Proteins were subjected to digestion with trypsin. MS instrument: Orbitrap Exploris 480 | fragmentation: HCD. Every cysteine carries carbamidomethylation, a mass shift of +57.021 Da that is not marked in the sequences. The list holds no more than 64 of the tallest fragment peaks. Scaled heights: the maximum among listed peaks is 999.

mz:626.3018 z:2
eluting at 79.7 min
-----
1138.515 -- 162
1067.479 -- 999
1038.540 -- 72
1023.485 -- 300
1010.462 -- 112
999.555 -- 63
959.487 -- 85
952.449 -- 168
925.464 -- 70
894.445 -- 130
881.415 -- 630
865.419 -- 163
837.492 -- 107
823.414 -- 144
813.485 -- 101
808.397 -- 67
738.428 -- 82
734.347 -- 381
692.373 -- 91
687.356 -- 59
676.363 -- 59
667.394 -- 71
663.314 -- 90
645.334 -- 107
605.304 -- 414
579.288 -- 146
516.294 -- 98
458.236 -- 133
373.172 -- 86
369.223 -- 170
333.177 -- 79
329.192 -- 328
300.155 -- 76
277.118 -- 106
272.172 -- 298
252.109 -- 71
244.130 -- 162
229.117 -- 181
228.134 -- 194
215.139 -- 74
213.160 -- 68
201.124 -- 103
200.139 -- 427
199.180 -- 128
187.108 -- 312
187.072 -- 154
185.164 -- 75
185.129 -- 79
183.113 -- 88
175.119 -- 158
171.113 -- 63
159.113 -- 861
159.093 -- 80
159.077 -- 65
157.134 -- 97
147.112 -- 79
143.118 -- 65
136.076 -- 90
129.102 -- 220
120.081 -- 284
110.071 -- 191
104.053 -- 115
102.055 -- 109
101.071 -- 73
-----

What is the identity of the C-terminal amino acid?
R, that is, arginine.

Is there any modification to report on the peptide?
No, nothing to report.

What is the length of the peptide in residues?
11 residues in total.

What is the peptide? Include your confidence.
- IDASGYEFPPR (confidence 0.99)

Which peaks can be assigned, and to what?
y9 (1023.485), y2 (272.172), Imm-F (120.081), b2 (229.117), y3 (369.223), y8 (952.449), y7 (865.419), y10 (1138.515), y1 (175.119), Imm-E (102.055), y5 (645.334), a2 (201.124), y4 (516.294), Imm-Y (136.076), b3 (300.155), y6 (808.397)
Probably co-isolated: SVGEFEFEPGR/2 at m/z 627.29, with b2 (187.108), b3 (244.130), y3 (329.192), b4 (373.172), y4 (458.236), y5 (605.304), y6 (734.347), y7 (881.415), y8 (1010.462), y9 (1067.479)